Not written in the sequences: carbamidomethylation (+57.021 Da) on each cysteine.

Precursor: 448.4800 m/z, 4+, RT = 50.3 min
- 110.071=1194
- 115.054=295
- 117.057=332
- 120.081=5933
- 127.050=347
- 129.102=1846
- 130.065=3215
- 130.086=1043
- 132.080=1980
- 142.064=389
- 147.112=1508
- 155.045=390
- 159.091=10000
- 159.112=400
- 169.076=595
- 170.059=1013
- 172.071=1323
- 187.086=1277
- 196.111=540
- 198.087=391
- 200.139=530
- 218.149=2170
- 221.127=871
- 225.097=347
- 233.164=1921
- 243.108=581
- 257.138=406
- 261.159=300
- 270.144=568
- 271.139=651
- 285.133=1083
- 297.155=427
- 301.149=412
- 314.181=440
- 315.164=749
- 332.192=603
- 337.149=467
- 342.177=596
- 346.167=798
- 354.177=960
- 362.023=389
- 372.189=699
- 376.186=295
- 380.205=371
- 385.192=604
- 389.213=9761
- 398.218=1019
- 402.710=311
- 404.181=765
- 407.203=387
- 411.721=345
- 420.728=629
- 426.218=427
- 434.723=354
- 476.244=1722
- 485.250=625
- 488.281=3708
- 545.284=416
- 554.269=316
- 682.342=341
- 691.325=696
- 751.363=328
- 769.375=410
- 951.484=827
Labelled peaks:
147.112 → y1
218.149 → y2
332.192 → y3
389.213 → y4
488.281 → y5
261.159 → b2
398.218 → b3
545.284 → b4
682.342 → b5
769.375 → b6
385.192 → b6^2+
434.723 → b7^2+
485.250 → b8^2+
129.102 → y1-H2O
130.086 → y1-NH3
200.139 → y2-H2O
314.181 → y3-H2O
315.164 → y3-NH3
372.189 → y4-NH3
380.205 → b3-H2O
751.363 → b6-H2O
376.186 → b6-H2O^2+
951.484 → b8-H2O
476.244 → b8-H2O^2+
233.164 → a2
172.071 → internal-GN
225.097 → internal-HS
243.108 → internal-GNA
257.138 → internal-HF-CO
271.139 → internal-VGN
285.133 → internal-HF
342.177 → internal-VGNA
110.071 → immonium H
120.081 → immonium F
159.091 → immonium W
Peptide: FLHFHSVTFWVGNAK picked at isotope +1
Match confidence: strong
Chemical formula: C88H120N22O19 | Matched intensity: 73% | Protein's organism: Homo sapiens | Neutral mass: 1789.891 Da (M+1 peak) | Order not fixed by the main ion series: F1-L2, F9-W10

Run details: Material from Homo sapiens was analysed. Cleavage enzyme: trypsin. Fragment ions were generated by HCD.